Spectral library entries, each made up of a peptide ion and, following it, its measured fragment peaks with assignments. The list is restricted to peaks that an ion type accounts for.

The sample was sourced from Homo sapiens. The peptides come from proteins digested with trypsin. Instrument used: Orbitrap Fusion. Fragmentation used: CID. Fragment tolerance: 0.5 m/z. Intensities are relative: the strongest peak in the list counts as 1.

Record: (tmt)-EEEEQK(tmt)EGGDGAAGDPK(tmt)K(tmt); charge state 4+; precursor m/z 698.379
MZ: 376.28 rel_int: 0.04 assignment: y1; MZ: 415.98 rel_int: 0.96 assignment: y3^2+; MZ: 601.43 rel_int: 0.08 assignment: y8^2+; MZ: 617.46 rel_int: 0.03 assignment: b3
MZ: 676.76 rel_int: 0.09 assignment: y14-H2O^3+; MZ: 680.95 rel_int: 0.07 assignment: b7^2+; MZ: 682.62 rel_int: 0.04 assignment: y14^3+; MZ: 716.17 rel_int: 0.03 assignment: y11^2+
MZ: 795.54 rel_int: 0.19 assignment: b10^2+; MZ: 859.44 rel_int: 0.02 assignment: b12^2+; MZ: 972.17 rel_int: 0.03 assignment: b15-H2O^2+; MZ: 981.24 rel_int: 1.00 assignment: b15^2+
Est. probability: 0.99